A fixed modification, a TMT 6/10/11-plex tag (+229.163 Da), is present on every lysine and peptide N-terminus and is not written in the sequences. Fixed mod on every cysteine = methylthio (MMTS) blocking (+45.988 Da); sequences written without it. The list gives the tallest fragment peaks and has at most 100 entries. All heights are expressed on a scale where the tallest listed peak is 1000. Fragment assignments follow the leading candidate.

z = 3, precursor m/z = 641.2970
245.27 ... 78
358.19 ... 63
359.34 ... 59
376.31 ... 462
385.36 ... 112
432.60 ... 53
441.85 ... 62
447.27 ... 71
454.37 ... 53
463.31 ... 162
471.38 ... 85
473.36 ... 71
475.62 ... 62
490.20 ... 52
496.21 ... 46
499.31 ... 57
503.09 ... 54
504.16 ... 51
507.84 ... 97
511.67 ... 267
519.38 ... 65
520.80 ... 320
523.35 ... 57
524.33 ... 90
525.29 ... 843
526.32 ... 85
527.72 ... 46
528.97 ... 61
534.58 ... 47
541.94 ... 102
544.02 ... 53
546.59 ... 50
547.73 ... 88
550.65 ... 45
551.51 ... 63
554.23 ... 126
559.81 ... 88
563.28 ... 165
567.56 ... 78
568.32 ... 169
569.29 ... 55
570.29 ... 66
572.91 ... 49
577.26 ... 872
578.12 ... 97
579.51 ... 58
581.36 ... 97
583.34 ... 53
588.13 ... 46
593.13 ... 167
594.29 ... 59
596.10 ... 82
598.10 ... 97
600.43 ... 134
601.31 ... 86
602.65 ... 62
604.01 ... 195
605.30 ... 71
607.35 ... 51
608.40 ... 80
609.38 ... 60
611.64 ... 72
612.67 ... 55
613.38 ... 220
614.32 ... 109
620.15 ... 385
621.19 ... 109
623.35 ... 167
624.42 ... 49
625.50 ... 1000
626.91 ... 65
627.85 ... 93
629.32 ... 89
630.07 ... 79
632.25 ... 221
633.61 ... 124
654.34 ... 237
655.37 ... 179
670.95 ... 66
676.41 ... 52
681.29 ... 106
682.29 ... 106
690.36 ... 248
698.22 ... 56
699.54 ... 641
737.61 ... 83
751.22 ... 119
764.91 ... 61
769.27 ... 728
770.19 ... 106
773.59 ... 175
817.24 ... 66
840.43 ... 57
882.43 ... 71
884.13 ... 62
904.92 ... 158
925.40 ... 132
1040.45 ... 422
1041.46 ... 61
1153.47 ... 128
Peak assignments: y1 = 376.31, y4 2+ = 385.36, b7 2+ = 463.31, y6 2+ = 499.31, b8 2+ = 520.80, y2 = 525.29, y2 13C = 526.32, y8 2+ or b3-H2O = 563.28, b9-H2O 2+ = 568.32, b9 2+ = 577.26, b3 = 581.36, y3 = 654.34, b4 = 682.29, b11-H2O 2+ = 690.36, b11 2+ = 699.54, y4 = 769.27, y4 13C = 770.19, y5 = 882.43, b7 = 925.40, b8 = 1040.45, b8 13C = 1041.46, b9 = 1153.47
First choice: GFM(ox)TN(deam)GADIDECK (probable, 95%)
PTMs: oxidation on M3 and deamidation on N5 | Elemental formula: C74[13C]8H130N16[15N]2O28S3 | Explained intensity: 44% | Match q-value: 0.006 | Protein match: Fibrillin-1 (FBN1, P35555) | Protein's organism: Homo sapiens | Measured neutral mass: 1920.869 Da | Order not shown by the fragments: G1-M3, N5-A7

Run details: Sample source (organism): Homo sapiens. For digestion, trypsin was used. Instrument and fragmentation method: Orbitrap Fusion Lumos, CID. Fragments were measured at unit resolution, so match them within 0.5 m/z.